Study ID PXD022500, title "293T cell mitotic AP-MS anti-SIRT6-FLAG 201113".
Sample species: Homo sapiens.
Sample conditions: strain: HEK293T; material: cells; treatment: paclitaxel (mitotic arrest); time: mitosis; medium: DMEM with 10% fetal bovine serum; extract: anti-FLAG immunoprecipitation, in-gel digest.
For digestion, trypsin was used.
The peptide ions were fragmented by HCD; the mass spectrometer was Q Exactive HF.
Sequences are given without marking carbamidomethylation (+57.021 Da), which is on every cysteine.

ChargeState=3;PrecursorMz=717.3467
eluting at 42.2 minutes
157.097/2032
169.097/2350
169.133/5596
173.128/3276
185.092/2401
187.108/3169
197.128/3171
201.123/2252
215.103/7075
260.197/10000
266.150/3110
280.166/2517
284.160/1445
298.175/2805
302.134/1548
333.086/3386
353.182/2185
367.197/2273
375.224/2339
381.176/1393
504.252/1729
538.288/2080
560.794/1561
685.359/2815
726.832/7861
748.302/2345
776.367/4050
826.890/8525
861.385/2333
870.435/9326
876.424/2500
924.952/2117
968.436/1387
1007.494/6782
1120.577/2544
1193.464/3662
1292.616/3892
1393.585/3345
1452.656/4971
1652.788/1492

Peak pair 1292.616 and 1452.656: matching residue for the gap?
Observed 160.040, residue mass 160.031, matched to cysteine (C) with carbamidomethylation.

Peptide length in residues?
It has 19 residues.

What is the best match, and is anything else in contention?
1. VDSPVTVCGDIHGQFYDLK, 99%

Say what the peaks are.
| m/z | ion |
|---|---|
| 157.097 | int SP-CO |
| 169.133 | int PV-CO |
| 173.128 | int VT-CO |
| 185.092 | int SP |
| 187.108 | a2 |
| 197.128 | int PV |
| 201.123 | int VT |
| 215.103 | b2 |
| 260.197 | y2 |
| 266.150 | int SPV-H2O |
| 280.166 | int PVT-H2O |
| 284.160 | int SPV |
| 298.175 | int PVT |
| 302.134 | b3 |
| 333.086 | int CGD |
| 375.224 | y3 |
| 381.176 | b4-H2O |
| 504.252 | y8²⁺ |
| 538.288 | y4 |
| 560.794 | y9²⁺ |
| 685.359 | y5 |
| 726.832 | y12²⁺ |
| 776.367 | y13²⁺ |
| 826.890 | y14²⁺ |
| 870.435 | y7 |
| 876.424 | y15²⁺ |
| 924.952 | y16²⁺ |
| 1007.494 | y8 |
| 1120.577 | y9 |
| 1292.616 | y11 |
| 1452.656 | y12 |

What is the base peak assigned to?
That's y2 at m/z 260.197, in other words the last 2 residues (LK), charge 1+.

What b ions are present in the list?
b2 and b3.

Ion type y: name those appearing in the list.
y2, y3, y4, y5, y7, y8, y9, y11, y12, y13, y14, y15 and y16.